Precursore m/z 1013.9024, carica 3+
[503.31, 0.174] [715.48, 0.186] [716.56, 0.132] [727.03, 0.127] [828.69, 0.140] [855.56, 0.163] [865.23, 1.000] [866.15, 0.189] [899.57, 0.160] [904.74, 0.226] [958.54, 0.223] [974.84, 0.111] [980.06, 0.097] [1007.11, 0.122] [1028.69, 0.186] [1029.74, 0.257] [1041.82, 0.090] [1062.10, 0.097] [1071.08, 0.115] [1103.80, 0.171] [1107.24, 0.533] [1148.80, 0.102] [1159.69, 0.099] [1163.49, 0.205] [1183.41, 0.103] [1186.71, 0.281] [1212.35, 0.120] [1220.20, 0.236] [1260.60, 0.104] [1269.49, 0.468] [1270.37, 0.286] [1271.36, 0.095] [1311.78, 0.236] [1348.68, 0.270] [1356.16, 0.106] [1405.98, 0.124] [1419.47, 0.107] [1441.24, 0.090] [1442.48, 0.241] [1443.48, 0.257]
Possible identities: {"[TMT6plex]-TGDVLLAEPADFESLLLSRPVLEGLR": "strong, 90%"}
Theoretical neutral mass: 3038.6855 Da | Bonds covered: 9 of 25 | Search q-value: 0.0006 | Residues the ladder does not order: T1-D3, V4-L5, A10-D11, F12-E13, S14-E23, G24-R26
Ion assignments:
[503.31, 0.174][b3] [715.48, 0.186][b5] [716.56, 0.132][n/a] [727.03, 0.127][y13 2+] [828.69, 0.140][b6] [855.56, 0.163][n/a] [865.23, 1.000][y15 2+] [866.15, 0.189][n/a] [899.57, 0.160][b7] [904.74, 0.226][n/a] [958.54, 0.223][y17 2+] [974.84, 0.111][n/a] [980.06, 0.097][n/a] [1007.11, 0.122][n/a] [1028.69, 0.186][b8] [1029.74, 0.257][n/a] [1041.82, 0.090][n/a] [1062.10, 0.097][y19-H2O 2+] [1071.08, 0.115][y19 2+] [1103.80, 0.171][n/a] [1107.24, 0.533][n/a] [1148.80, 0.102][n/a] [1159.69, 0.099][n/a] [1163.49, 0.205][y21 2+] [1183.41, 0.103][n/a] [1186.71, 0.281][n/a] [1212.35, 0.120][n/a] [1220.20, 0.236][n/a] [1260.60, 0.104][n/a] [1269.49, 0.468][y23 2+] [1270.37, 0.286][n/a] [1271.36, 0.095][n/a] [1311.78, 0.236][b11] [1348.68, 0.270][b23 2+] [1356.16, 0.106][n/a] [1405.98, 0.124][n/a] [1419.47, 0.107][n/a] [1441.24, 0.090][n/a] [1442.48, 0.241][n/a] [1443.48, 0.257][n/a]

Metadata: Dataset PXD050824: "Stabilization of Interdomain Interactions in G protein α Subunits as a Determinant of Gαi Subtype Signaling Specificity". The sample was obtained from Homo sapiens. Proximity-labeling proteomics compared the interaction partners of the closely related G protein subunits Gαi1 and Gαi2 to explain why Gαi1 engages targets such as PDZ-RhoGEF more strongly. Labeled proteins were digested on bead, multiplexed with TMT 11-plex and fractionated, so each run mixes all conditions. Proteolytic enzyme: trypsin. Tandem mass spectra were obtained on Orbitrap Fusion by means of CID fragmentation. Expect fragment mass errors of up to 0.5 m/z.